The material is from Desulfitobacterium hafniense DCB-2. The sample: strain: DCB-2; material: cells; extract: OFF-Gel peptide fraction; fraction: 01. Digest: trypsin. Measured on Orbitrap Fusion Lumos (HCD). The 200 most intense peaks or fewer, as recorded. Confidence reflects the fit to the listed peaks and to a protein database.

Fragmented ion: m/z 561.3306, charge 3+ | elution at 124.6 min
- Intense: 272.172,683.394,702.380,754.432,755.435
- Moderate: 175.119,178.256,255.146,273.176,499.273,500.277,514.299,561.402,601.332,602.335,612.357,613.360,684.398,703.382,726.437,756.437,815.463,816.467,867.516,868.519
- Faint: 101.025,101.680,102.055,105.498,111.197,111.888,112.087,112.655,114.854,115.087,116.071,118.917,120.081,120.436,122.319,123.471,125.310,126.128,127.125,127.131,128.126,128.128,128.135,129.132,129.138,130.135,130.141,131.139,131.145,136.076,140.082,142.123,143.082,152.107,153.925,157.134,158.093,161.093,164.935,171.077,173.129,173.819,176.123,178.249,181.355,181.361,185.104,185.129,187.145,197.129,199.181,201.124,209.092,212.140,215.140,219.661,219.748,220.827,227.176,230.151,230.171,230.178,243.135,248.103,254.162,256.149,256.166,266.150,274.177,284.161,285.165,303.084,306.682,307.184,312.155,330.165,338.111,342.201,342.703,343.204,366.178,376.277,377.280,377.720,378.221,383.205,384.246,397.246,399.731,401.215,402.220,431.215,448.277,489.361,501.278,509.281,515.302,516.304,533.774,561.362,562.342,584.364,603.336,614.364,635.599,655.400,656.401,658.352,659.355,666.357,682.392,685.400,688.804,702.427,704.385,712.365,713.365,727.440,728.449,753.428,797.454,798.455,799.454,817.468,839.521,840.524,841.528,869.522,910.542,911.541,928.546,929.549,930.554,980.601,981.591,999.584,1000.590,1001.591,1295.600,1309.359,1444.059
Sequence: (+229.16)-PGDLAAILTSLEPR (99%)
Modifications: a TMT 6/10/11-plex tag on the N-terminus; Molecular formula: C72[13C]4H129N18[15N]O23; Monoisotopic mass: 1680.9613 Da; Error: +5.1 ppm; Explained intensity: 85%; Order taken from the database: P1-G2
Ions assigned: 175.119 (y1) | 272.172 (y2) | 401.215 (y3) | 514.299 (y4) | 601.332 (y5) | 702.380 (y6) | 815.463 (y7) | 928.546 (y8) | 999.584 (y9) | 384.246 (b2) | 499.273 (b3) | 612.357 (b4) | 683.394 (b5) | 754.432 (b6) | 867.516 (b7) | 980.601 (b8) | 158.093 (y1-17) | 254.162 (y2-18) | 255.146 (y2-17) | 383.205 (y3-18) | 797.454 (y7-18) | 910.542 (y8-18) | 584.364 (a4) | 655.400 (a5) | 726.437 (a6) | 839.521 (a7) | 115.087 (int(AA-28)) | 143.082 (int(AA)) | 157.134 (int(LA-28)) | 173.129 (int(SL-28)) | 185.129 (int(LA)) | 187.145 (int(LT-28)) | 197.129 (int(LT-18)) | 199.181 (int(IL-28)) | 201.124 (int(SL)) | 215.140 (int(LT)) | 227.176 (int(IL)) | 243.135 (int(LE)) | 256.166 (int(LAA)) | 312.155 (int(SLE-18)) | 330.165 (int(SLE)) | 431.215 (int(TSLE)) | 102.055 (imm. E) | 112.087 (imm. R-17) | 230.171 (intact tag) | 126.128 (reporter ion) | 127.125 (reporter ion) | 127.131 (reporter ion) | 128.126 (reporter ion) | 128.128 (reporter ion) | 128.135 (reporter ion) | 129.132 (reporter ion) | 129.138 (reporter ion) | 130.135 (reporter ion) | 130.141 (reporter ion) | 131.139 (reporter ion) | 131.145 (reporter ion) | 176.123 (y1 13C) | 256.149 (y2-17 13C) | 273.176 (y2 13C) | 274.177 (y2 13C2) | 402.220 (y3 13C) | 500.277 (b3 13C) | 501.278 (b3 13C2) | 515.302 (y4 13C) | 516.304 (y4 13C2) | 602.335 (y5 13C) | 603.336 (y5 13C2) | 613.360 (b4 13C) | 614.364 (b4 13C2) | 656.401 (a5 13C) | 684.398 (b5 13C) | 685.400 (b5 13C2) | 703.382 (y6 13C) | 704.385 (y6 13C2) | 727.440 (a6 13C) | 728.449 (a6 13C2) | 755.435 (b6 13C) | 756.437 (b6 13C2) | 798.455 (y7-18 13C) | 799.454 (y7-18 13C2) | 816.467 (y7 13C) | 817.468 (y7 13C2) | 840.524 (a7 13C) | 841.528 (a7 13C2) | 868.519 (b7 13C) | 869.522 (b7 13C2) | 929.549 (y8 13C) | 930.554 (y8 13C2) | 1000.590 (y9 13C) | 1001.591 (y9 13C2)